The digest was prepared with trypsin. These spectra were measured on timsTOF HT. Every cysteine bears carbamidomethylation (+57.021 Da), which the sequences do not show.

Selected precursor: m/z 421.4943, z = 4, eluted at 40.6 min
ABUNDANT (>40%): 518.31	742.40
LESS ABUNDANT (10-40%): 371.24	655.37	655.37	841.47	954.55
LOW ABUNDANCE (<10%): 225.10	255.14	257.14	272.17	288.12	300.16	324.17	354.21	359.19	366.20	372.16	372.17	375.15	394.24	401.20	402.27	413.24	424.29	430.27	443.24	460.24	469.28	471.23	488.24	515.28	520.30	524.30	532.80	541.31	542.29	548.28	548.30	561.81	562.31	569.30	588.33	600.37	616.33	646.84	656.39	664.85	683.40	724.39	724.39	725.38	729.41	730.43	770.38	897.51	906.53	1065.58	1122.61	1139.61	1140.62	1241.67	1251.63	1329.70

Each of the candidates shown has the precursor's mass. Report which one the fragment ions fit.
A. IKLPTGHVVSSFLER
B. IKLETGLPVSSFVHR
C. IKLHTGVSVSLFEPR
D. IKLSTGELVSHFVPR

Result: D, IKLSTGELVSHFVPR.

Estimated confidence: 99%
Explained peaks:
225.10 → int. SH
255.14 → y2-NH3
272.17 → y2
288.12 → int. TGE
324.17 → int. VSH
354.21 → y3-NH3
359.19 → int. LSTG
371.24 → y3
372.17 → int. SHF
375.15 → int. STGE
401.20 → int. TGEL
413.24 → b8-NH3(2+)
424.29 → b4-H2O
430.27 → int. KLST
471.23 → int. VSHF
518.31 → y4
561.81 → y10-H2O(2+)
562.31 → y10-H2O(2+) M+1
600.37 → b6
655.37 → y5
664.85 → y12(2+)
724.39 → y6-H2O
725.38 → y6-NH3
729.41 → b7
742.40 → y6
841.47 → y7
954.55 → y8
1065.58 → y9-H2O
1122.61 → y10-H2O
1140.62 → y10
1241.67 → y11